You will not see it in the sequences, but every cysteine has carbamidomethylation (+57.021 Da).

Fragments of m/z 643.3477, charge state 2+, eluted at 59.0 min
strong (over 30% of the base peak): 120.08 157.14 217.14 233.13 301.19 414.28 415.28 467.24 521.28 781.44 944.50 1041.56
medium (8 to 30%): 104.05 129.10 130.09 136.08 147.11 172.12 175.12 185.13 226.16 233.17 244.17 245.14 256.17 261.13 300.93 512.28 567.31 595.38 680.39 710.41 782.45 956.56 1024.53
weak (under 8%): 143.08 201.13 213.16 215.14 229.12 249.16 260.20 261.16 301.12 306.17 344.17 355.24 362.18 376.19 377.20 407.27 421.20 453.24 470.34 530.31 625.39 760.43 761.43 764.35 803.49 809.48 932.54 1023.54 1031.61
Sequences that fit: {"MLPYTICFLK": "99%"}
Modifications: only the fixed ones
Bonds covered: 8 of 9
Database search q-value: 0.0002
Fragment ions: imm. M = 104.05, imm. F = 120.08, y1-H2O = 129.10, y1-NH3 = 130.09, imm. Y = 136.08, y1 = 147.11, internal TI = 215.14, a2 = 217.14, internal PY-CO = 233.13, internal FL-CO = 233.17, b2 = 245.14, y2 = 260.20, internal PY = 261.13, internal FL = 261.16, internal PYT-H2O = 344.17, internal PYT = 362.18, y3 = 407.27, internal ICF = 421.20, y8-H2O++ = 512.28, y8++ = 521.28, y4 = 567.31, y5 = 680.39, y6 = 781.44, y7 = 944.50, y8-NH3 = 1024.53, y8 = 1041.56

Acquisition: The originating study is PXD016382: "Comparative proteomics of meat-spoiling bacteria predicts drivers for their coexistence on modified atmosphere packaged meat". Conditions of this sample: material: bacterial cells; medium: meat simulation medium; time: exponential growth phase. Protein cleavage by trypsin. Mass spectrometer Q Exactive HF-X, fragmentation HCD.